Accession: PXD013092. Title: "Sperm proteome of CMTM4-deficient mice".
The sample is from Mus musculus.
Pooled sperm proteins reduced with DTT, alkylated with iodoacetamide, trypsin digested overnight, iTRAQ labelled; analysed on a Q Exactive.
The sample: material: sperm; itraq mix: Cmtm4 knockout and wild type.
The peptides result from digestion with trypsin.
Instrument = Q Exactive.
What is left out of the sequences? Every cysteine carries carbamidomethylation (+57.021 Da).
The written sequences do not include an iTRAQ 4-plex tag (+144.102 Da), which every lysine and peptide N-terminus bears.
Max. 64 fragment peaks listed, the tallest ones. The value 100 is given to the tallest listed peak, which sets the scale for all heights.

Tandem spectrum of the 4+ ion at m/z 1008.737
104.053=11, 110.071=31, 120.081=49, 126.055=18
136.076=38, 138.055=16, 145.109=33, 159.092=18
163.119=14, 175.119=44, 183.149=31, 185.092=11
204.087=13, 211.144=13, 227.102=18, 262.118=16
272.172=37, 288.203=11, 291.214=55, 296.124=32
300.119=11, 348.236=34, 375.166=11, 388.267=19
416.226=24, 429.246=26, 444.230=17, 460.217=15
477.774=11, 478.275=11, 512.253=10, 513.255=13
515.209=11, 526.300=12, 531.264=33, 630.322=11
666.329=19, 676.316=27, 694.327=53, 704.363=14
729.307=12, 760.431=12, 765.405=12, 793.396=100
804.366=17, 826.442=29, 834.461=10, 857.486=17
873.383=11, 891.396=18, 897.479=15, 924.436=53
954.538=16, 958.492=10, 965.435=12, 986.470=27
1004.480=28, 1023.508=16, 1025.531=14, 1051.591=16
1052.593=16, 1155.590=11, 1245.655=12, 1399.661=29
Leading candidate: NANSYVMVGTFNLPSDGSAVDVHINMEQAPIQSEPR
Posterior probability: 90%
Other possibilities: none close
Modified residues: only the fixed ones | Bonds covered: 12 of 35 | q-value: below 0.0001 | Protein's organism: Mus musculus
Fragment matches: 104.053: imm M; 110.071: imm H; 120.081: imm F; 136.076: imm Y; 145.109: intact tag; 175.119: y1; 183.149: LP-CO internal; 185.092: PS internal; 211.144: LP internal; 227.102: EP internal; 262.118: FN internal; 272.172: y2; 300.119: PSD internal; 444.230: b3; 513.255: b4-H2O; 515.209: PSDGSA internal; 531.264: b4; 666.329: a5; 676.316: b5-H2O; 694.327: b5; 765.405: a6; 793.396: b6; 826.442: y7; 897.479: y8; 924.436: b7; 1004.480: p-NH3⁴⁺; 1023.508: b8; 1025.531: y9; 1399.661: y12